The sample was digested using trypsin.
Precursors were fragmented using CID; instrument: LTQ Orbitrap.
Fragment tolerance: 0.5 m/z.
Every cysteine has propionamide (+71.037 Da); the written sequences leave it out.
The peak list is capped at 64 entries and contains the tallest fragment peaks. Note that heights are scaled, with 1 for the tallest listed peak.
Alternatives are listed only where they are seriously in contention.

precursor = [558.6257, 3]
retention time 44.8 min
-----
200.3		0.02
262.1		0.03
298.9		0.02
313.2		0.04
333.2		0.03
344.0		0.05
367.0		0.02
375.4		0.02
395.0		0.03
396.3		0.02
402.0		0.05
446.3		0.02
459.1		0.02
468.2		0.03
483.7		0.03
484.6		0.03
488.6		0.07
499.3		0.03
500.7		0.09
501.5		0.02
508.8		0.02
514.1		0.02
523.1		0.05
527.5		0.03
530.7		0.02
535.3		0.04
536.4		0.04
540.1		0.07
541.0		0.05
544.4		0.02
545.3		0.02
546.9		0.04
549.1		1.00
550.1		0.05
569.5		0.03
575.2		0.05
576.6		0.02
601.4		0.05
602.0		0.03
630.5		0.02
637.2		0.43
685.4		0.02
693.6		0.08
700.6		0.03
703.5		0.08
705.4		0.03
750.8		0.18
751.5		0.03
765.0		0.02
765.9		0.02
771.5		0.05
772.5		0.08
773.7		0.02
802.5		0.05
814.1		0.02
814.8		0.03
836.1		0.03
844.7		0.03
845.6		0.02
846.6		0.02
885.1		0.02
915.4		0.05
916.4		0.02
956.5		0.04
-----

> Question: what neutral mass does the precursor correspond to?
1672.855 Da, calculated as (m/z − 1.00728) × 3.

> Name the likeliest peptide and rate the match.
SSNIALIHYADGEKR
Confidence: confident, 98%
Other possibilities: nothing close

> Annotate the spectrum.
601.4  y10²⁺
637.2  y11²⁺
693.6  y12²⁺
750.8  y13²⁺ or b14²⁺